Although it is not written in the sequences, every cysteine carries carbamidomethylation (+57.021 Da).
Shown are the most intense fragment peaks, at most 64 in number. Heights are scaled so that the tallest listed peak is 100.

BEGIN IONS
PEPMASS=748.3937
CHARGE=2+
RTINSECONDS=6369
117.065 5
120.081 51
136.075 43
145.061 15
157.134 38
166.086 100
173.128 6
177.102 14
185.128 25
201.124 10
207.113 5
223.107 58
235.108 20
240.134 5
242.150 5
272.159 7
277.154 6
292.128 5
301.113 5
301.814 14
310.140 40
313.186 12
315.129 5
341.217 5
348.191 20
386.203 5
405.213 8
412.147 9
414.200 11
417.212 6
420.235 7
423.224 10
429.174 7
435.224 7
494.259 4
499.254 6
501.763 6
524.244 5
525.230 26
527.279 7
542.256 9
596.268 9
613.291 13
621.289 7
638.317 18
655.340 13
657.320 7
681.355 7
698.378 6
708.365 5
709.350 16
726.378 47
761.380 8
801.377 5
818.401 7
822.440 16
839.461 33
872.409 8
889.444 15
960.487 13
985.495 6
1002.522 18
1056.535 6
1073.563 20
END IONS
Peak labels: y1 +F = 166.086; y2 +G = 223.107; y3 +S = 310.140; y4 +L = 423.224; y5 +A = 494.259; y6 +Y = 657.320; b2 +AI = 185.128; b3 +Q = 313.186; b5 +GE = 499.254; b6 +N = 613.291; b7 +I = 726.378; b8 +I = 839.461; b9 +Y = 1002.522; b10 +A = 1073.563; y3-H2O = 292.128; y4-H2O = 405.213; b6-NH3 = 596.268; b7-H2O = 708.365; b7-NH3 = 709.350; b8-NH3 = 822.440; b9-NH3 = 985.495; b10-NH3 = 1056.535; a2 = 157.134; a7 = 698.378; internal SG-CO = 117.065; internal SG = 145.061; internal LS-CO = 173.128; internal LS = 201.124; internal YA-CO = 207.113; internal YA = 235.108; internal IQ = 242.150; internal ALS = 272.159; internal IY = 277.154; internal GEN = 301.113; internal QGE = 315.129; internal NII = 341.217; internal IYA = 348.191; internal GENI = 414.200; internal QGEN = 429.174; internal YALS = 435.224; immonium F = 120.081; immonium Y = 136.075
Rank 1: AIQGENIIYALSGF 0.99
Chemical formula: C69H106N16O21
Theoretical neutral mass: 1494.7718 Da
Share of listed intensity explained: 78%
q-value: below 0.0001
Organism: Sordaria macrospora
Measured neutral mass: 1494.773 Da
Specificity: one end was not made by the enzyme
Order taken from the database: A1-I2, G4-E5

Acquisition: Sample source (organism): Sordaria macrospora. Experimental condition: strain: R19027 (wild type); genotype: wild type; genome: PRJNA391581; material: mycelium; time: 7 days; medium: BMM liquid medium; method: trypsin digestion, pH 8. Proteolytic enzyme: trypsin.